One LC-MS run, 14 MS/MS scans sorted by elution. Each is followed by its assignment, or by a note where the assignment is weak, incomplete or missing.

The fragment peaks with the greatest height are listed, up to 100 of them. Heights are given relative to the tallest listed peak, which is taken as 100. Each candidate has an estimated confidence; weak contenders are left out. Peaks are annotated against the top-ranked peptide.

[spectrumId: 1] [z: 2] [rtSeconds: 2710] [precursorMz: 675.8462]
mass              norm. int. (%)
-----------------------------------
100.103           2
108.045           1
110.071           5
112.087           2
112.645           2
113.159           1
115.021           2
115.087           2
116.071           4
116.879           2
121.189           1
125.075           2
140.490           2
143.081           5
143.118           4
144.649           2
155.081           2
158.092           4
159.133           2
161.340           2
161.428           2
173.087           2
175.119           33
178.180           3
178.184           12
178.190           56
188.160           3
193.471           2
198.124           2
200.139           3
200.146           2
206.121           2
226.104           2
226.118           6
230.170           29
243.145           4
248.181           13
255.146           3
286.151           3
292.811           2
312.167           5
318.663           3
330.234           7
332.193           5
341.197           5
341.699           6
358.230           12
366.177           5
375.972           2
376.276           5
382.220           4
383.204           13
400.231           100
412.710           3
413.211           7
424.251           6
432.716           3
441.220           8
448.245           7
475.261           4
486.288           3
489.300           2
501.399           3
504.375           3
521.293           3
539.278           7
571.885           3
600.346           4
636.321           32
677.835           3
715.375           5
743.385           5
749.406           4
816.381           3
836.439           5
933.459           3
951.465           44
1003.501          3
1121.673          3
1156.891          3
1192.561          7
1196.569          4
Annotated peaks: 175.119 y_1 | 400.231 y_3 | 715.375 y_6 | 358.230 b_1 | 521.293 b_2 | 636.321 b_3 | 749.406 b_4 | 836.439 b_5 | 951.465 b_6 | 158.092 y_1-NH3 | 286.151 y_2-NH3 | 382.220 y_3-H2O | 383.204 y_3-NH3 | 933.459 b_6-H2O | 330.234 a_1 | 198.124 int. PQ-CO | 226.118 int. PQ | 112.087 Imm-R-NH3 | 230.170 cleaved tag
Proposed sequence: [+229.1629]-QYDISDPQR (99%)

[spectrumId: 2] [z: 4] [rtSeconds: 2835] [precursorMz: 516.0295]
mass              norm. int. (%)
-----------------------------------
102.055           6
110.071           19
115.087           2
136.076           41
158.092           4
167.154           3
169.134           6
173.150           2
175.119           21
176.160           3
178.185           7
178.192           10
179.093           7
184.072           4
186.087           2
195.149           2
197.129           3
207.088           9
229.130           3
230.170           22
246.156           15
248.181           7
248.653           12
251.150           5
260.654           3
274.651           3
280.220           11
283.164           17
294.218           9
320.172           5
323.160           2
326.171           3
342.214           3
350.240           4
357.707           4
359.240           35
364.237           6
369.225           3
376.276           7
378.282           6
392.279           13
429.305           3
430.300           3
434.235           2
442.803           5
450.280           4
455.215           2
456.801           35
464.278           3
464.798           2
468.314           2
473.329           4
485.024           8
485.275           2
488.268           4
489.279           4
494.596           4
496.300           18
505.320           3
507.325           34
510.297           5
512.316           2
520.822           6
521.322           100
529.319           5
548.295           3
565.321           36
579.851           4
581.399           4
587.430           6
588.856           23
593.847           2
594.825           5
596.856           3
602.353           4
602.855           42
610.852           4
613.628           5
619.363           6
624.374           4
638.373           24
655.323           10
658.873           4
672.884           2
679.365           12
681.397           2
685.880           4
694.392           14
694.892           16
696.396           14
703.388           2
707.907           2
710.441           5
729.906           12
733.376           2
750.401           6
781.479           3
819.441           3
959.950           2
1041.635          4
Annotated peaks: -
Proposed sequence: unassigned

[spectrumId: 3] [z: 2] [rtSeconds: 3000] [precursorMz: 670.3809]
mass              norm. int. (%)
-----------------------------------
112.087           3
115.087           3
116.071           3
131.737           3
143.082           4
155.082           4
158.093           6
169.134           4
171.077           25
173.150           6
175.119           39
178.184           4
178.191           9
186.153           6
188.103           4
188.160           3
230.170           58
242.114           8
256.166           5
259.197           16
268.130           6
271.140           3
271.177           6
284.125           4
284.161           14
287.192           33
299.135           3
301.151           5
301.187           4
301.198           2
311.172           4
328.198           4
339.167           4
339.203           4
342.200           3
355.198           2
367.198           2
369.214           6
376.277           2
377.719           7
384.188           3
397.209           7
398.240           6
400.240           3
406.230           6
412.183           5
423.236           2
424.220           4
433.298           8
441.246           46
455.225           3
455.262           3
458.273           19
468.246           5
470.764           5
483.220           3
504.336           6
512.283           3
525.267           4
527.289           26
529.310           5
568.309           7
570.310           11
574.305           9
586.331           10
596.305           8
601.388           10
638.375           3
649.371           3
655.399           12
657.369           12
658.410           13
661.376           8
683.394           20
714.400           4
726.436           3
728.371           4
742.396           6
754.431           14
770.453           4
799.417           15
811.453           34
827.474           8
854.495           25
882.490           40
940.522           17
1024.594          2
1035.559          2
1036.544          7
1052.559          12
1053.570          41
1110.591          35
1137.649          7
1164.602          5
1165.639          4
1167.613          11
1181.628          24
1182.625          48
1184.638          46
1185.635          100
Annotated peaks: 175.119 y_1 | 458.273 y_4 | 529.310 y_5 | 586.331 y_6 | 657.369 y_7 | 770.453 y_8 | 827.474 y_9 | 940.522 y_10 | 470.764 y_10 2+ | 1053.570 y_11 | 527.289 y_11 2+ | 287.192 b_1 | 400.240 b_2 | 570.310 b_4 | 683.394 b_5 | 754.431 b_6 | 811.453 b_7 | 882.490 b_8 | 1052.559 b_10 | 1165.639 b_11 | 158.093 y_1-NH3 | 271.177 y_2-NH3 | 328.198 y_3-NH3 | 441.246 y_4-NH3 | 512.283 y_5-NH3 | 1036.544 y_11-NH3 | 259.197 a_1 | 655.399 a_5 | 726.436 a_6 | 854.495 a_8 | 1137.649 a_11 | 661.376 p-H2O 2+ | 242.114 int. GAP[+15.9949] | 284.125 int. P[+15.9949]P[+15.9949]G | 284.161 int. P[+15.9949]GL | 299.135 int. GAP[+15.9949]G | 355.198 int. P[+15.9949]GLA | 397.209 int. P[+15.9949]P[+15.9949]GL | 468.246 int. P[+15.9949]P[+15.9949]GLA | 525.267 int. P[+15.9949]P[+15.9949]GLAG | 112.087 Imm-R-NH3 | 230.170 cleaved tag
Proposed sequence: [+229.1629]-GP[+15.9949]P[+15.9949]GLAGAP[+15.9949]GLR (75%)

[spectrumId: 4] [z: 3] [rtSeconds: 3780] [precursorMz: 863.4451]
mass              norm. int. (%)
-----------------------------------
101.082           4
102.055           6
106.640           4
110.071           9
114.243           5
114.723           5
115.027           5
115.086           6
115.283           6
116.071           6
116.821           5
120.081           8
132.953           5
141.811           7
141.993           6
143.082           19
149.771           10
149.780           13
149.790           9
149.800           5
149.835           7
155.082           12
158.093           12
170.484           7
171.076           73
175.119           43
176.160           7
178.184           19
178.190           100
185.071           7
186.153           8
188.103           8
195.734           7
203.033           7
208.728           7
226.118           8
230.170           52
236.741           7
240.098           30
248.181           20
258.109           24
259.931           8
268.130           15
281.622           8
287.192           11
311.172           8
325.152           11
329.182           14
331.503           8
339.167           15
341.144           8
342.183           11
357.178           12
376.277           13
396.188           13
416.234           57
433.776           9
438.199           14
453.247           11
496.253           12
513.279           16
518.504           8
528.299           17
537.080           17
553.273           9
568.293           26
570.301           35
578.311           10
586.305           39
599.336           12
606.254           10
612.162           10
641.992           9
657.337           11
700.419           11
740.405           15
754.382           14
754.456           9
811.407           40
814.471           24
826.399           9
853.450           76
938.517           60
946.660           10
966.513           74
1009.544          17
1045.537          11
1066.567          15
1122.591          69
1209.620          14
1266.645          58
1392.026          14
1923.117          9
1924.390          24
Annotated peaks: 175.119 y_1 | 513.279 y_5 | 570.301 y_6 | 740.405 y_8 | 853.450 y_9 | 1009.544 y_11 | 1122.591 y_12 | 1209.620 y_13 | 1266.645 y_14 | 287.192 b_1 | 416.234 b_2 | 586.305 b_4 | 966.513 b_8 | 158.093 y_1-NH3 | 496.253 y_5-NH3 | 553.273 y_6-NH3 | 568.293 b_4-H2O | 938.517 a_8 | 240.098 int. P[+15.9949]GS-H2O | 258.109 int. P[+15.9949]GS | 268.130 int. P[+15.9949]GP | 325.152 int. GPP[+15.9949]G | 339.167 int. PP[+15.9949]GA | 357.178 int. P[+15.9949]GSV | 438.199 int. P[+15.9949]GPP[+15.9949]G | 102.055 Imm-E | 230.170 cleaved tag
Proposed sequence: [+229.1629]-GEP[+15.9949]GPP[+15.9949]GLP[+15.9949]GSVGSP[+15.9949]GVP[+15.9949]GIGPP[+15.9949]GAR (35%)

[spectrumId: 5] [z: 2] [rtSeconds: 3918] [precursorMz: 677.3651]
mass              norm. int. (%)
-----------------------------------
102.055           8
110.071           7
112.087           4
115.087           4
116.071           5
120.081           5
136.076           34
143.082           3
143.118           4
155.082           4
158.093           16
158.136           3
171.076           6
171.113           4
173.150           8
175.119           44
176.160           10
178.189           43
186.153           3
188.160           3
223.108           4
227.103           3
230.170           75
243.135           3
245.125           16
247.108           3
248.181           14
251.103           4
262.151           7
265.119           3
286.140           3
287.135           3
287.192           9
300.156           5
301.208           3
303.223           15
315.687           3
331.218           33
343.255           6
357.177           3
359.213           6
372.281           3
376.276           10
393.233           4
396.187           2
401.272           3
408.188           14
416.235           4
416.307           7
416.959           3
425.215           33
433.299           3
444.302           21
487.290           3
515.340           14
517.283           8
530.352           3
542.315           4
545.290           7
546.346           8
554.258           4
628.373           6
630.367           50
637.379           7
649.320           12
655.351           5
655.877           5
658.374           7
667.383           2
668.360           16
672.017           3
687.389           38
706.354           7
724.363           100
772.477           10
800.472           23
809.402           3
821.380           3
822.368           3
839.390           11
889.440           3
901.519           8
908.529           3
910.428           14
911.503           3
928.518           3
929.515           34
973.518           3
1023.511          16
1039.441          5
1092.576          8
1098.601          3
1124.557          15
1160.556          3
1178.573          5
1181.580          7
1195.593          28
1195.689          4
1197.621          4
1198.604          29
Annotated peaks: 175.119 y_1 | 262.151 y_2 | 425.215 y_3 | 554.258 y_4 | 724.363 y_6 | 839.390 y_7 | 910.428 y_8 | 1023.511 y_9 | 331.218 b_1 | 444.302 b_2 | 515.340 b_3 | 630.367 b_4 | 687.389 b_5 | 800.472 b_6 | 929.515 b_7 | 1092.576 b_8 | 158.093 y_1-NH3 | 245.125 y_2-NH3 | 408.188 y_3-NH3 | 706.354 y_6-H2O | 821.380 y_7-H2O | 822.368 y_7-NH3 | 911.503 b_7-H2O | 303.223 a_1 | 416.307 a_2 | 772.477 a_6 | 901.519 a_7 | 668.360 p-H2O 2+ | 143.118 int. GL-CO | 171.113 int. GL | 223.108 int. YS-CO | 243.135 int. LE | 251.103 int. YS | 286.140 int. DGL | 300.156 int. LAD | 357.177 int. LADG | 102.055 Imm-E | 112.087 Imm-R-NH3 | 136.076 Imm-Y | 230.170 cleaved tag
Proposed sequence: [+229.1629]-TLADGLEYSR (99%)

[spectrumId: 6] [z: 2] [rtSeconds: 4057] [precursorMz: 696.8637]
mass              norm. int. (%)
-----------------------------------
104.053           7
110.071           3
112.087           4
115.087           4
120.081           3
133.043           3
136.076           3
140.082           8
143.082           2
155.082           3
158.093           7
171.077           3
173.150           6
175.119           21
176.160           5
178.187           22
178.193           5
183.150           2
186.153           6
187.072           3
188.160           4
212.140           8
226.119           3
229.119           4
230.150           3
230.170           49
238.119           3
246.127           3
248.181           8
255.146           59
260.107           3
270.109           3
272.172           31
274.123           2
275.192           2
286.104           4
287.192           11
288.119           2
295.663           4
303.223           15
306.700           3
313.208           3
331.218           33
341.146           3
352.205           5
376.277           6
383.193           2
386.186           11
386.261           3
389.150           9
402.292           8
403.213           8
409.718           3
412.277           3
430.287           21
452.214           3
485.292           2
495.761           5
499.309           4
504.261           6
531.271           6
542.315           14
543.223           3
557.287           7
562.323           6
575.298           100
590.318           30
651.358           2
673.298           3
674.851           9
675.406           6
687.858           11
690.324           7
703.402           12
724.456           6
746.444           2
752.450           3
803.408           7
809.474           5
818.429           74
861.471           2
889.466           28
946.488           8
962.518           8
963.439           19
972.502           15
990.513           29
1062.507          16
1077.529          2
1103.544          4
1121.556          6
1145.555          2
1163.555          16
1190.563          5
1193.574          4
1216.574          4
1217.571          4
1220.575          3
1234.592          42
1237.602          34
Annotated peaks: 175.119 y_1 | 272.172 y_2 | 403.213 y_3 | 504.261 y_4 | 575.298 y_5 | 690.324 y_6 | 803.408 y_7 | 963.439 y_8 | 1062.507 y_9 | 331.218 b_1 | 430.287 b_2 | 590.318 b_3 | 703.402 b_4 | 818.429 b_5 | 889.466 b_6 | 990.513 b_7 | 1121.556 b_8 | 158.093 y_1-NH3 | 255.146 y_2-NH3 | 386.186 y_3-NH3 | 557.287 y_5-H2O | 673.298 y_6-NH3 | 412.277 b_2-H2O | 972.502 b_7-H2O | 1103.544 b_8-H2O | 303.223 a_1 | 402.292 a_2 | 562.323 a_3 | 675.406 a_4 | 861.471 a_6 | 962.518 a_7 | 687.858 p-H2O 2+ | 187.072 int. DA | 229.119 int. LD | 246.127 int. C[+57.0215]L-CO | 260.107 int. VC[+57.0215] | 270.109 int. DAT-H2O | 274.123 int. C[+57.0215]L | 288.119 int. DAT | 389.150 int. C[+57.0215]LD | 104.053 Imm-M | 112.087 Imm-R-NH3 | 133.043 Imm-C(cam) | 230.170 cleaved tag
Proposed sequence: [+229.1629]-TVC[+57.0215]LDATMPR (99%)

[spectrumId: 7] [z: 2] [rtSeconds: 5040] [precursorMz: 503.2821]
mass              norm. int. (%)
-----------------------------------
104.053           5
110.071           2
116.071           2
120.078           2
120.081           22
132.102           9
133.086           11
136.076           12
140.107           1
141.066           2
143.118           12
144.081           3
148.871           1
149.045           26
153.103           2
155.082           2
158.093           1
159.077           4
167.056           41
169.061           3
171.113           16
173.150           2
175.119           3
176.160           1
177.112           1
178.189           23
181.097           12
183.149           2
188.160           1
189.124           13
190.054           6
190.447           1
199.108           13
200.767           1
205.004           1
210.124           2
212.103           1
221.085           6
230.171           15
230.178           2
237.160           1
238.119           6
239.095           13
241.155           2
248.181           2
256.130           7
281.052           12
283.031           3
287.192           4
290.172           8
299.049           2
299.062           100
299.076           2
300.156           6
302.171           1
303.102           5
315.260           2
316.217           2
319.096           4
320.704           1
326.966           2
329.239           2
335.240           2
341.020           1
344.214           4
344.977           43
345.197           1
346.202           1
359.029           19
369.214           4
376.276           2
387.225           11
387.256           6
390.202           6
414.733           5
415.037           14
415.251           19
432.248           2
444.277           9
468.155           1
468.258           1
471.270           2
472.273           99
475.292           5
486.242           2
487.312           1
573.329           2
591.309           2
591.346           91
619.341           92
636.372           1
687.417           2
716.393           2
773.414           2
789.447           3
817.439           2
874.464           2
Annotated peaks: 132.102 y_1 | 189.124 y_2 | 290.172 y_3 | 387.225 y_4 | 591.309 y_6 | 287.192 b_1 | 344.214 b_2 | 415.251 b_3 | 472.273 b_4 | 619.341 b_5 | 716.393 b_6 | 817.439 b_7 | 874.464 b_8 | 171.113 y_2-H2O | 369.214 y_4-H2O | 316.217 a_2 | 387.256 a_3 | 444.277 a_4 | 591.346 a_5 | 789.447 a_7 | 238.119 int. PTG-H2O | 256.130 int. PTG | 120.081 Imm-F | 230.171 cleaved tag
Proposed sequence: [+229.1629]-GGAGFPTGL (99%)

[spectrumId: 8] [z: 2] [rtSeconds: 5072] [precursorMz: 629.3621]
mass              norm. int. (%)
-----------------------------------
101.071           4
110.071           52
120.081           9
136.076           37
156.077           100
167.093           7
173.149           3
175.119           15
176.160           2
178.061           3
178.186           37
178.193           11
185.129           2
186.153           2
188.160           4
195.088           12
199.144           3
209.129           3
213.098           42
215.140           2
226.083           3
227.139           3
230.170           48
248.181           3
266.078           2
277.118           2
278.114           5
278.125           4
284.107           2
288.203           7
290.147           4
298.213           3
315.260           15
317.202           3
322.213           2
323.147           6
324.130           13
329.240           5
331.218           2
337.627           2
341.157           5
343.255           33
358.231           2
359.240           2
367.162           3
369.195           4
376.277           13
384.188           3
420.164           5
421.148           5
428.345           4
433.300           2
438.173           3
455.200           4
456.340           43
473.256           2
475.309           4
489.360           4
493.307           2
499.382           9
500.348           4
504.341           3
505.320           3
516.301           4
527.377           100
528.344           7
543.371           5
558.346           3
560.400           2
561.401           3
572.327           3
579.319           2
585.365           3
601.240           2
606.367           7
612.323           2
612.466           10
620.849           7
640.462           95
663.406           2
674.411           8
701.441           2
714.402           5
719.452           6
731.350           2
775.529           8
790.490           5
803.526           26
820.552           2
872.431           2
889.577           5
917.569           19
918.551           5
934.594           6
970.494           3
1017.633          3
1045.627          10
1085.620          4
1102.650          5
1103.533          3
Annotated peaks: 156.077 y_1 | 213.098 y_2 | 341.157 y_3 | 455.200 y_4 | 731.350 y_6 | 343.255 b_1 | 456.340 b_2 | 527.377 b_3 | 640.462 b_4 | 803.526 b_5 | 917.569 b_6 | 1045.627 b_7 | 1102.650 b_8 | 195.088 y_2-H2O | 323.147 y_3-H2O | 324.130 y_3-NH3 | 438.173 y_4-NH3 | 601.240 y_5-NH3 | 1085.620 b_8-NH3 | 315.260 a_1 | 428.345 a_2 | 499.382 a_3 | 612.466 a_4 | 775.529 a_5 | 889.577 a_6 | 1017.633 a_7 | 620.849 p-NH3 2+ | 185.129 int. LA | 278.114 int. YN | 298.213 int. LAL | 101.071 Imm-Q | 110.071 Imm-H | 136.076 Imm-Y | 230.170 cleaved tag
Proposed sequence: [+229.1629]-LLALYNQGH (99%)

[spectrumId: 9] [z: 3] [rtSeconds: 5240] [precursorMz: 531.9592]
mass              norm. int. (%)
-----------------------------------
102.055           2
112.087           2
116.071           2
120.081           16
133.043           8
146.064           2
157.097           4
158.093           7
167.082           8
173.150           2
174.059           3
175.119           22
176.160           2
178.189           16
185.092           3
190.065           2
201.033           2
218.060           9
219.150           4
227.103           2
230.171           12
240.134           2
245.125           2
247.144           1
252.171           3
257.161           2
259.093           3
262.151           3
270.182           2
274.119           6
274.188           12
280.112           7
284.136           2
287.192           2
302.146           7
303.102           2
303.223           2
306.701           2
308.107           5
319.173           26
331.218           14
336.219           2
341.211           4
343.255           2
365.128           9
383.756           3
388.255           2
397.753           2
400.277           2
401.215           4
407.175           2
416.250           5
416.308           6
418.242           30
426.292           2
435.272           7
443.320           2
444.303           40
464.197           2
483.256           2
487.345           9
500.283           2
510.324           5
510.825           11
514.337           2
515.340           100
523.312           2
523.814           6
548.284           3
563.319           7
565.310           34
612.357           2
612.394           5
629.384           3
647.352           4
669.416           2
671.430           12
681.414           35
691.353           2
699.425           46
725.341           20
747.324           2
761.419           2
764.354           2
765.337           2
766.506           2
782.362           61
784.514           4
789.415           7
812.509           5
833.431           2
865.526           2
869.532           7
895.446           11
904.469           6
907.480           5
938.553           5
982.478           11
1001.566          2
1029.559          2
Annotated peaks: 175.119 y_1 | 262.151 y_2 | 319.173 y_3 | 418.242 y_4 | 565.310 y_5 | 725.341 y_6 | 782.362 y_7 | 895.446 y_8 | 982.478 y_9 | 331.218 b_1 | 444.303 b_2 | 515.340 b_3 | 612.394 b_4 | 699.425 b_5 | 812.509 b_6 | 869.532 b_7 | 1029.559 b_8 | 158.093 y_1-NH3 | 245.125 y_2-NH3 | 302.146 y_3-NH3 | 401.215 y_4-NH3 | 548.284 y_5-NH3 | 764.354 y_7-H2O | 765.337 y_7-NH3 | 426.292 b_2-H2O | 681.414 b_5-H2O | 303.223 a_1 | 416.308 a_2 | 487.345 a_3 | 671.430 a_5 | 784.514 a_6 | 1001.566 a_8 | 157.097 int. VG | 167.082 int. PS-H2O | 185.092 int. PS | 190.065 int. GC[+57.0215]-CO | 218.060 int. GC[+57.0215] | 219.150 int. FV-CO | 247.144 int. FV | 280.112 int. C[+57.0215]F-CO | 308.107 int. C[+57.0215]F | 365.128 int. GC[+57.0215]F | 407.175 int. C[+57.0215]FV | 464.197 int. GC[+57.0215]FV | 112.087 Imm-R-NH3 | 120.081 Imm-F | 133.043 Imm-C(cam) | 230.171 cleaved tag
Proposed sequence: [+229.1629]-TLAPSLGC[+57.0215]FVGSR (99%)

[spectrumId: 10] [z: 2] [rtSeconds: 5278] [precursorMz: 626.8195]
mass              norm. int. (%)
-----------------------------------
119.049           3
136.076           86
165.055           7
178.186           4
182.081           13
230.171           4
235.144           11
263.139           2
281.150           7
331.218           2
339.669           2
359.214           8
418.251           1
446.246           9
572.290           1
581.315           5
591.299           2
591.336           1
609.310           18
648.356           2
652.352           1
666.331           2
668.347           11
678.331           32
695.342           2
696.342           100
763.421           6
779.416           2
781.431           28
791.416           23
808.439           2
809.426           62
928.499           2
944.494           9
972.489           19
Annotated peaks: 182.081 y_1 | 281.150 y_2 | 359.214 b_1 | 446.246 b_2 | 609.310 b_3 | 696.342 b_4 | 809.426 b_5 | 972.489 b_6 | 263.139 y_2-H2O | 591.299 b_3-H2O | 678.331 b_4-H2O | 791.416 b_5-H2O | 331.218 a_1 | 418.251 a_2 | 581.315 a_3 | 668.347 a_4 | 781.431 a_5 | 944.494 a_6 | 136.076 Imm-Y | 230.171 cleaved tag
Proposed sequence: [+229.1629]-ESYSIYVY (99%)

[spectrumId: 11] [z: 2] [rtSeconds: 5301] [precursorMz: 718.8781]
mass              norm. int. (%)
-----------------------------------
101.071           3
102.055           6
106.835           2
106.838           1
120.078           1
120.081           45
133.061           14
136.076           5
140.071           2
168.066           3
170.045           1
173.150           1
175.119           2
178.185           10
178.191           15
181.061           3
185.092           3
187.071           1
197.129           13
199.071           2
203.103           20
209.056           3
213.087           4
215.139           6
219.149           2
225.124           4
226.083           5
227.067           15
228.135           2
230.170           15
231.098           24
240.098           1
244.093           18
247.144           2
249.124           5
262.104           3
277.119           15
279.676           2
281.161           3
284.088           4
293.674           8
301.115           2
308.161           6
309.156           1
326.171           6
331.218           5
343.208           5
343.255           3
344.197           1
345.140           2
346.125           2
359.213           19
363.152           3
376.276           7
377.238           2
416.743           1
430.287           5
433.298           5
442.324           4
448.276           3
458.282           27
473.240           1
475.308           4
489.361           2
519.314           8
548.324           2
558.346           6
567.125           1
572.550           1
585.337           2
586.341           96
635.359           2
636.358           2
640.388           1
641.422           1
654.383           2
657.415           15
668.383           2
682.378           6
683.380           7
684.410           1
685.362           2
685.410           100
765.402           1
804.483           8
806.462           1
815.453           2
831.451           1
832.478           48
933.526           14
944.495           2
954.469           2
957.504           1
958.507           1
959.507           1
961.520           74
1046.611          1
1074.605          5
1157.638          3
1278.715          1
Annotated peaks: 133.061 y_1 | 262.104 y_2 | 363.152 y_3 | 359.213 b_1 | 458.282 b_2 | 586.341 b_3 | 685.410 b_4 | 832.478 b_5 | 961.520 b_6 | 1074.605 b_7 | 244.093 y_2-H2O | 345.140 y_3-H2O | 346.125 y_3-NH3 | 668.383 b_4-NH3 | 815.453 b_5-NH3 | 944.495 b_6-NH3 | 1157.638 b_8-H2O | 331.218 a_1 | 430.287 a_2 | 558.346 a_3 | 657.415 a_4 | 804.483 a_5 | 933.526 a_6 | 1046.611 a_7 | 197.129 int. IT-H2O | 203.103 int. TE-CO | 213.087 int. TE-H2O | 215.139 int. IT | 219.149 int. VF-CO | 228.135 int. VQ | 231.098 int. TE | 247.144 int. VF | 249.124 int. FE-CO | 277.119 int. FE | 101.071 Imm-Q | 102.055 Imm-E | 120.081 Imm-F | 230.170 cleaved tag
Proposed sequence: [+229.1629]-EVQVFEITEN (99%)

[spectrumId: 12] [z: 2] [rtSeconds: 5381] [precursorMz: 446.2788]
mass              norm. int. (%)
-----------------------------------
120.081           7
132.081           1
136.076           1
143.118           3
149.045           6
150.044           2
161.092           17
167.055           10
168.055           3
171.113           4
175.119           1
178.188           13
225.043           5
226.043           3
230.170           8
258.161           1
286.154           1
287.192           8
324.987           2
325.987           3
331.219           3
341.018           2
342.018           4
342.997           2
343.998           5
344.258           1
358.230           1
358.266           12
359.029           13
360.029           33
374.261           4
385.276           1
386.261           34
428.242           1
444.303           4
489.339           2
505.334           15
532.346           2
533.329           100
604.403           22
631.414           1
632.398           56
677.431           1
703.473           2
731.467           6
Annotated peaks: 161.092 y_2 | 287.192 b_1 | 386.261 b_2 | 533.329 b_3 | 632.398 b_4 | 731.467 b_5 | 358.266 a_2 | 505.334 a_3 | 604.403 a_4 | 703.473 a_5 | 143.118 int. VA-CO | 171.113 int. VA | 120.081 Imm-F | 230.170 cleaved tag
Proposed sequence: [+229.1629]-GVFVVAA (90%)

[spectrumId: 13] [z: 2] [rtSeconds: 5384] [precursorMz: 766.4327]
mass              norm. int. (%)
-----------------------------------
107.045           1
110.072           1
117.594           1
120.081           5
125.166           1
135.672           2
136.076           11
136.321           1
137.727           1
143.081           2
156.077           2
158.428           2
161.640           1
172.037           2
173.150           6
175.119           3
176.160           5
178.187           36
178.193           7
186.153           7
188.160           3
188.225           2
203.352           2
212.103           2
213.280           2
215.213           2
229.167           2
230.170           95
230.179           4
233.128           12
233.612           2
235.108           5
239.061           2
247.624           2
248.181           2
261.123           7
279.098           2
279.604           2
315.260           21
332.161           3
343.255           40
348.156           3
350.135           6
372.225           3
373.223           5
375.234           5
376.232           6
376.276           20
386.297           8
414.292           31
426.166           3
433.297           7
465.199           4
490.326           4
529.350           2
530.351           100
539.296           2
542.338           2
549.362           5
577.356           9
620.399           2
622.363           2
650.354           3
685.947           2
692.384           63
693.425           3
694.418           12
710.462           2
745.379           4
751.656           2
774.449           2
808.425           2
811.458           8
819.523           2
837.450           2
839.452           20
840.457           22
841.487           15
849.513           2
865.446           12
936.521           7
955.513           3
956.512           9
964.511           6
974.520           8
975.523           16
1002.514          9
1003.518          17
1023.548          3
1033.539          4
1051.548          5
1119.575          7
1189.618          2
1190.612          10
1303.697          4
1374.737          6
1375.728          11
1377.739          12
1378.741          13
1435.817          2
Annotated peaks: 376.276 y_1 | 433.297 y_2 | 530.351 y_3 | 955.513 y_6 | 1189.618 y_8 | 343.255 b_1 | 414.292 b_2 | 577.356 b_3 | 692.384 b_4 | 839.452 b_5 | 1002.514 b_6 | 315.260 a_1 | 386.297 a_2 | 549.362 a_3 | 811.458 a_5 | 974.520 a_6 | 233.128 int. YP-CO | 235.108 int. AY | 261.123 int. YP | 279.098 int. YD | 350.135 int. AYD | 426.166 int. YDF | 120.081 Imm-F | 136.076 Imm-Y | 230.170 cleaved tag
Proposed sequence: [+229.1629]-LAYDFYPGK[+229.1629] (99%)

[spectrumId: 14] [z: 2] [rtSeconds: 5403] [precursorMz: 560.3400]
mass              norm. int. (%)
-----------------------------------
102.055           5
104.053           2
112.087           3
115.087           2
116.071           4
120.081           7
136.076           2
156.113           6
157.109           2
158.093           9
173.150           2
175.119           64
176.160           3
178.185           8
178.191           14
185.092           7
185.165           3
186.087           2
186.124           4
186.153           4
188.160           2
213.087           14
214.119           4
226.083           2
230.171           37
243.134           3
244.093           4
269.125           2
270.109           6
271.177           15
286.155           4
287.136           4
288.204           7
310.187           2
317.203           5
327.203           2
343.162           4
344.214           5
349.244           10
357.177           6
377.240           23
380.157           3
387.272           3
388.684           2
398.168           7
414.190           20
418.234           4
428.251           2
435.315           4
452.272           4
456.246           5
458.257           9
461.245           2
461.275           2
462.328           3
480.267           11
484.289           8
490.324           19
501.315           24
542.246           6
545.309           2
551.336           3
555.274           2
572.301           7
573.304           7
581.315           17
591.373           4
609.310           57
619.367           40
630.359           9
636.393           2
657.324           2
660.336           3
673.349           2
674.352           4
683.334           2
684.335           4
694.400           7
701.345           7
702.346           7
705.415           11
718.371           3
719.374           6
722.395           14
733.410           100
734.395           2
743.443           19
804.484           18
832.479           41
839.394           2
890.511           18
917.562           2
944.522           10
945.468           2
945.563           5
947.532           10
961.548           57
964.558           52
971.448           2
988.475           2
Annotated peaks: 175.119 y_1 | 288.204 y_2 | 387.272 y_3 | 501.315 y_4 | 630.359 y_5 | 743.443 y_6 | 377.240 b_1 | 490.324 b_2 | 619.367 b_3 | 733.410 b_4 | 832.479 b_5 | 945.563 b_6 | 157.109 y_1-H2O | 158.093 y_1-NH3 | 271.177 y_2-NH3 | 484.289 y_4-NH3 | 349.244 a_1 | 462.328 a_2 | 591.373 a_3 | 705.415 a_4 | 804.484 a_5 | 917.562 a_6 | 551.336 p-H2O 2+ | 186.124 int. NV-CO | 214.119 int. NV | 226.083 int. EN-H2O | 243.134 int. LE | 244.093 int. EN | 327.203 int. NVI | 343.162 int. ENV | 357.177 int. LEN | 456.246 int. LENV | 102.055 Imm-E | 112.087 Imm-R-NH3 | 120.081 Imm-F | 230.171 cleaved tag
Proposed sequence: [+229.1629]-FLENVIR (99%)

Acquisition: Sampled organism(s): Homo sapiens. Digestion enzyme: trypsin. The instrument in this experiment was Q Exactive; ions were fragmented by HCD.